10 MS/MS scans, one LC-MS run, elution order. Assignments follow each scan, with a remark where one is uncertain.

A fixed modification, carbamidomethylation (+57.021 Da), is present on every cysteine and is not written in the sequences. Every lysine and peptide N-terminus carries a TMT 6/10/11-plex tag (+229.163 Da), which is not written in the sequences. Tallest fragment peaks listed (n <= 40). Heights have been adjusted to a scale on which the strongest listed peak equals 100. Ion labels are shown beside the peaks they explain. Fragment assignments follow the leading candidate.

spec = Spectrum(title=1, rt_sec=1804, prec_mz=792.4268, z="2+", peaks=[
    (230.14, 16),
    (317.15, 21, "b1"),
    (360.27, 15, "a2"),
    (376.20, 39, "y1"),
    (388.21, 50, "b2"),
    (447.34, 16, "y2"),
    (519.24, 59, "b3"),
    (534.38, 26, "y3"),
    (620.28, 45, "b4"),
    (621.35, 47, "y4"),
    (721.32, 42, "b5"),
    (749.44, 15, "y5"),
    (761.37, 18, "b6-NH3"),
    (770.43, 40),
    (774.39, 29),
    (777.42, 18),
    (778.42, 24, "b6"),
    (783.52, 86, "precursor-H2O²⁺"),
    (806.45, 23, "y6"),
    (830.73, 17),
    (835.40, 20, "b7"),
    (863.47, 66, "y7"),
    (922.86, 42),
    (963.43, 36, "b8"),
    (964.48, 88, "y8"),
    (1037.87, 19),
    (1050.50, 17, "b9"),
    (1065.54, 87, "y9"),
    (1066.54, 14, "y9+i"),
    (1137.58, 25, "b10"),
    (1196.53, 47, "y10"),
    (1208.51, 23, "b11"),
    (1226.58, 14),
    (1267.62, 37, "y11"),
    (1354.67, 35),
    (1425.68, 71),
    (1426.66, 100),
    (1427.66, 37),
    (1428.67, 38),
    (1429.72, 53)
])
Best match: SAMTTGGQSSAK
P(correct): 0.99
Share of listed intensity explained: 65%
Cleavages seen: 11 of 11
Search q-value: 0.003
Protein: Myosin-binding protein C, slow-type (Mybpc1, A0A571BEN1)
Species: Mus musculus

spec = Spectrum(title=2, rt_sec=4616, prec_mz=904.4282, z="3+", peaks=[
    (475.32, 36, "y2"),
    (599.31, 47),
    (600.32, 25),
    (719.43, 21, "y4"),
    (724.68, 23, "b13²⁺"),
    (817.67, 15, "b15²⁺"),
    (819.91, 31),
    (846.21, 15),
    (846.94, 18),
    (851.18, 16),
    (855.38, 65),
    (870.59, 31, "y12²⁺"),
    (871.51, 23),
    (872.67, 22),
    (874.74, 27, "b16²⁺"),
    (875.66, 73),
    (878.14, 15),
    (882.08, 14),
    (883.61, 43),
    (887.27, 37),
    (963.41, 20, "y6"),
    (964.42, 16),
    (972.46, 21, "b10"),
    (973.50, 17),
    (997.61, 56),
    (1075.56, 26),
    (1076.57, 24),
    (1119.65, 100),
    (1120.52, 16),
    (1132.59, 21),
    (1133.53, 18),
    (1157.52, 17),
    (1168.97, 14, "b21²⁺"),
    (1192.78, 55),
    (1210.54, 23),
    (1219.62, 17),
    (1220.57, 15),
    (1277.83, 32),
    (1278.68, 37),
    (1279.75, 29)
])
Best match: VAGGGTAGGDRW[+3.9949]EGEDEDEDVK
P(correct): 0.35
Lower-ranked matches: another sequence or form [0.65]

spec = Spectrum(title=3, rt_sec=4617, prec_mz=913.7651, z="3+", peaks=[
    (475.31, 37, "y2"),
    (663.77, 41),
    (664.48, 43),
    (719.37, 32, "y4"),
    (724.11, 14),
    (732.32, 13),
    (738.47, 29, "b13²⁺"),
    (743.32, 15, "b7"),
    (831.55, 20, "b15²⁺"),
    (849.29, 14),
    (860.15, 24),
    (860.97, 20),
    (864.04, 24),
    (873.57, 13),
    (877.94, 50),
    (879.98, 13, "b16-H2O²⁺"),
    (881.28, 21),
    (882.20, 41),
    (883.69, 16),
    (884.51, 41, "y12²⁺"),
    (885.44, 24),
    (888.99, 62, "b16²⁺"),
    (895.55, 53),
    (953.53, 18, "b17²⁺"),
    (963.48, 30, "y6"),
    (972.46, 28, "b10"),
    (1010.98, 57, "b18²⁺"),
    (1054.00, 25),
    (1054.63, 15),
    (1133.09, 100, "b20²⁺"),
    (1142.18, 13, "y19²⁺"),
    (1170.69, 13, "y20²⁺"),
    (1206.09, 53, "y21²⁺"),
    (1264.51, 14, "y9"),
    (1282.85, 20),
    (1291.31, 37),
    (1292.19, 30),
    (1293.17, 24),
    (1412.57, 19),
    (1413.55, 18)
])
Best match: VAGGGTAGGDRW[+31.9898]EGEDEDEDVK
P(correct): 0.85
Lower-ranked matches: another sequence or form [0.15]
Share of listed intensity explained: 49%
Cleavages seen: 11 of 21
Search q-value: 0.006

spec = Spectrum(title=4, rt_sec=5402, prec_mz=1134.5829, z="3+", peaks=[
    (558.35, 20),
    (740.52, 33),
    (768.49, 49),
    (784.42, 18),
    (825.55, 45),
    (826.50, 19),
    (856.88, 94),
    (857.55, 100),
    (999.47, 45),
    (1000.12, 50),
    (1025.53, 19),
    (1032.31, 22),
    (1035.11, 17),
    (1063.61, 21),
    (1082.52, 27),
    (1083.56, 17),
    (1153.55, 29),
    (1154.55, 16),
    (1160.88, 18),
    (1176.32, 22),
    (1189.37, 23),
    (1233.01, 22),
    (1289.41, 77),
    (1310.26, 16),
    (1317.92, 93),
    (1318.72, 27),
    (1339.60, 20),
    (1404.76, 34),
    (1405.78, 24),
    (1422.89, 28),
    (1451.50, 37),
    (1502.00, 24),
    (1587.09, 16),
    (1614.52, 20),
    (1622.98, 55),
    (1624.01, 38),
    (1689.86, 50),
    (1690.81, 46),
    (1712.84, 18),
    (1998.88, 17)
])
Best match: no confident match

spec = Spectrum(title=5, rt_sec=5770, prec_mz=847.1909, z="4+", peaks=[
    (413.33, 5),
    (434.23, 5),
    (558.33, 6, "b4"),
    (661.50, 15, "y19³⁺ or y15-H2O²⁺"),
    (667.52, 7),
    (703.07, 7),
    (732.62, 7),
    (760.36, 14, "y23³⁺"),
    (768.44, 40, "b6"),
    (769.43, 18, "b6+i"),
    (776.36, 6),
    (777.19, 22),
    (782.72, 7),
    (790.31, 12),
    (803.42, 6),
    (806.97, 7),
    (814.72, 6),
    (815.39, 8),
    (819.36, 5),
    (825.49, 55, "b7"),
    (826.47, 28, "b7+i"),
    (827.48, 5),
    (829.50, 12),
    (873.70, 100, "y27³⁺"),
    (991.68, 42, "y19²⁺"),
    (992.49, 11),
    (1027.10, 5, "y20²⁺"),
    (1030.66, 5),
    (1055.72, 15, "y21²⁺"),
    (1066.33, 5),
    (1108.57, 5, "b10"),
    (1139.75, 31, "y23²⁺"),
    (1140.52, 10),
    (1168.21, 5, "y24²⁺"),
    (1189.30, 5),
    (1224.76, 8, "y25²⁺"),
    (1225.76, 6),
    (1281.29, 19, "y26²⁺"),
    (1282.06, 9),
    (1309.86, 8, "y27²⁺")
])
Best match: GLTGPIGP[+15.9949]P[+15.9949]GPAGAP[+15.9949]GDKGEAGPSGPP[+15.9949]GP[+15.9949]TGAR
P(correct): 0.10
Lower-ranked matches: GLTGPIGP[+15.9949]P[+15.9949]GPAGAP[+15.9949]GDKGEAGPSGP[+15.9949]P[+15.9949]GPTGAR [0.05]; GLTGP[+15.9949]IGPP[+15.9949]GPAGAP[+15.9949]GDKGEAGP[+15.9949]SGPP[+15.9949]GPTGAR [0.05]; another sequence or form [0.80]

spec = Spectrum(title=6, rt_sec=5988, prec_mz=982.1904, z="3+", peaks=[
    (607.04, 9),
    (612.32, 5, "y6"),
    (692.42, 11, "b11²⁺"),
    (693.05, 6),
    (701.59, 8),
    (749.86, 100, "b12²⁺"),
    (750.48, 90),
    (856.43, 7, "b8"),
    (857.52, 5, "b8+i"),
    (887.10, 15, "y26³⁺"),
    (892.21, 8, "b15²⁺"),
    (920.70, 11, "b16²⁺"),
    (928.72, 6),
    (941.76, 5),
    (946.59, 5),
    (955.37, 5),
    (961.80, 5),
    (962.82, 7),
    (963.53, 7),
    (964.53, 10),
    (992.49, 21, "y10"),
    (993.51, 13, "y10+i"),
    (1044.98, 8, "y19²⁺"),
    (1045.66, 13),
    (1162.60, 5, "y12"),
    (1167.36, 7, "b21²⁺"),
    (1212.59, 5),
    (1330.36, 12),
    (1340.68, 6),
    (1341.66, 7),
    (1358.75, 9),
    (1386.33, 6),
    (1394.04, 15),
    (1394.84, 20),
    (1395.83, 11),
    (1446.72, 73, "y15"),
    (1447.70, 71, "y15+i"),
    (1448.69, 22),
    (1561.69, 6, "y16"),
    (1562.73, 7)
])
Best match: GPP[+15.9949]GSAGSP[+15.9949]GKDGLNGLP[+15.9949]GPIGPP[+15.9949]GP[+15.9949]R
P(correct): 0.15
Lower-ranked matches: GPP[+15.9949]GSAGSP[+15.9949]GKDGLNGLP[+15.9949]GPIGP[+15.9949]P[+15.9949]GPR [0.15]; another sequence or form [0.70]

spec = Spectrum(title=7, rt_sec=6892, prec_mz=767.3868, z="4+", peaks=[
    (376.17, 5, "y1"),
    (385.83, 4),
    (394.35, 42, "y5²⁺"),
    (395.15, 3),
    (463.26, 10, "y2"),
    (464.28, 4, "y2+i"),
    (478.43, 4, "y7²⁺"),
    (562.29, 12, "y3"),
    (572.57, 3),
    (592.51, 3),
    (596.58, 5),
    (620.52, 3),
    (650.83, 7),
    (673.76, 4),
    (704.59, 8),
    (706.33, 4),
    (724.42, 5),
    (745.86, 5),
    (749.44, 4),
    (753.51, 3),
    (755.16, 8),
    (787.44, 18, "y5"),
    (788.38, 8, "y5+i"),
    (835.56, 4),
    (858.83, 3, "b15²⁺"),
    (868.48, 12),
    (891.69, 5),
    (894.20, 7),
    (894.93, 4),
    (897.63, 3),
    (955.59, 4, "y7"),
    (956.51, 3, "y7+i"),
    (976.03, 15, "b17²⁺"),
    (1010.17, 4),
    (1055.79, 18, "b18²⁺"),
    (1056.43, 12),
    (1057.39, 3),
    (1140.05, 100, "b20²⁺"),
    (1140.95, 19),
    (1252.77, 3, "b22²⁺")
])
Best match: RLLDGDEGPN[+0.9840]TGGM[+15.9949]GAYCPAPQVSK via the M+1 peak
P(correct): 0.55
Lower-ranked matches: RLLDGDEGPNTGGM[+15.9949]GAYCPAPQVSK via the M+2 peak [0.25]; RLLDGDEGP[+15.9949]NTGGMGAYCPAPQVSK via the M+2 peak [0.10]
Protein: Trifunctional purine biosynthetic protein adenosine-3 (Gart, Q64737)
Species: Mus musculus

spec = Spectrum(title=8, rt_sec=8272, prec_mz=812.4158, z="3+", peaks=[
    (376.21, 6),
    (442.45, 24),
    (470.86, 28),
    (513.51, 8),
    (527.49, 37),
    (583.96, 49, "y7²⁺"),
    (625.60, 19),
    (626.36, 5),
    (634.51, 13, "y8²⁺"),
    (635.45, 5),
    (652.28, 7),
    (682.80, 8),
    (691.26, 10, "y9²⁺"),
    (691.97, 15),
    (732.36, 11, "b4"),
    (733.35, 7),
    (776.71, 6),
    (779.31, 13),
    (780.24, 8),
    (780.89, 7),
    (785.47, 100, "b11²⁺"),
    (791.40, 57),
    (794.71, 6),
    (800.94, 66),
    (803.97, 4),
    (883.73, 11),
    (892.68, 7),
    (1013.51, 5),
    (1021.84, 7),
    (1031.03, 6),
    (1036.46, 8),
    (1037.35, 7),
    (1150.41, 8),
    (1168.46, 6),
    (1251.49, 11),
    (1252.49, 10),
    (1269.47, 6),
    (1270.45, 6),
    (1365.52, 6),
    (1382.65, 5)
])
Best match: YPIEH[+15.9949]GIITNWDDMEK
P(correct): 0.20
Lower-ranked matches: YP[+15.9949]IEHGIITNWDDMEK [0.10]; YPIEHGIITNWDDM[+15.9949]EK [0.10]; another sequence or form [0.60]

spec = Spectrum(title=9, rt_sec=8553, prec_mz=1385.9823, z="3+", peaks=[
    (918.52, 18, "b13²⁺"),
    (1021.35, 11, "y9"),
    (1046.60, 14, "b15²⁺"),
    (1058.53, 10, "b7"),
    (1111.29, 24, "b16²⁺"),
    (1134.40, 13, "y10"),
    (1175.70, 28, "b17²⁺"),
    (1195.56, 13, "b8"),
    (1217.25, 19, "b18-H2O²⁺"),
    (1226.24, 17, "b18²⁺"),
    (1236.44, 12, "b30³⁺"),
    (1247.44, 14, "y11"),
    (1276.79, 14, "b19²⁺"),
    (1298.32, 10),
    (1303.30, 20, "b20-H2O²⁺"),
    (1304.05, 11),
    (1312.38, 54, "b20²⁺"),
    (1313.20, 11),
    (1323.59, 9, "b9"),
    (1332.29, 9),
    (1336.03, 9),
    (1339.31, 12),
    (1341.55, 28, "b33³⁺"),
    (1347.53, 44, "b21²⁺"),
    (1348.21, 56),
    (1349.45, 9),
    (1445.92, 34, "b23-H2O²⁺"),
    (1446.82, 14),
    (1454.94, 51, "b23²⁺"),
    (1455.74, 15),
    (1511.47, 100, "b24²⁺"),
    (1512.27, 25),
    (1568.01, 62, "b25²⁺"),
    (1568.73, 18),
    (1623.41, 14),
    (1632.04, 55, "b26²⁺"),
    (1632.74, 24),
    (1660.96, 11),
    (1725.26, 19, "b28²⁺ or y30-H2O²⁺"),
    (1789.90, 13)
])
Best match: RAACEQLHQQQQQQQEETTAATLLLQGEEEGEED via the M+1 peak
P(correct): 0.70
Lower-ranked matches: another sequence or form [0.30]

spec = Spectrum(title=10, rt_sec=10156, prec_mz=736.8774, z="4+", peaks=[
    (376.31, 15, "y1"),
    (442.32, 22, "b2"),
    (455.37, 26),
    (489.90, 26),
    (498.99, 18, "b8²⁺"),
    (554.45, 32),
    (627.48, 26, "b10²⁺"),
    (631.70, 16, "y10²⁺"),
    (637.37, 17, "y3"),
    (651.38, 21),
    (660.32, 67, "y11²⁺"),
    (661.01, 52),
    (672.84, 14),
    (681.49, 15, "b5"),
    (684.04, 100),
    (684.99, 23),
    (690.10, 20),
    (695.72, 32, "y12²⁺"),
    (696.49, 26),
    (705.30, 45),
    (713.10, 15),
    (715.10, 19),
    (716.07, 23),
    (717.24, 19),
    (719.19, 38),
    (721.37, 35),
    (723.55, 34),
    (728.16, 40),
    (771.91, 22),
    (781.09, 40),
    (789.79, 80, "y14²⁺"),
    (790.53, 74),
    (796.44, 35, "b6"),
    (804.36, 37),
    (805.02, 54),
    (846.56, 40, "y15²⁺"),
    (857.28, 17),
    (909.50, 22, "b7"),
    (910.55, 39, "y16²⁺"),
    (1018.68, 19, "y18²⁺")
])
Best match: VIPAADLSEQISTAGTEASGTGNM[+15.9949]K + a sodium ion in place of a proton (+21.982 Da) (site open)
P(correct): 0.90

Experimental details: The sample was obtained from Mus musculus. Digestion: trypsin. Data were collected with CID fragmentation on Orbitrap Fusion Lumos. Expect fragment mass errors of up to 0.5 m/z.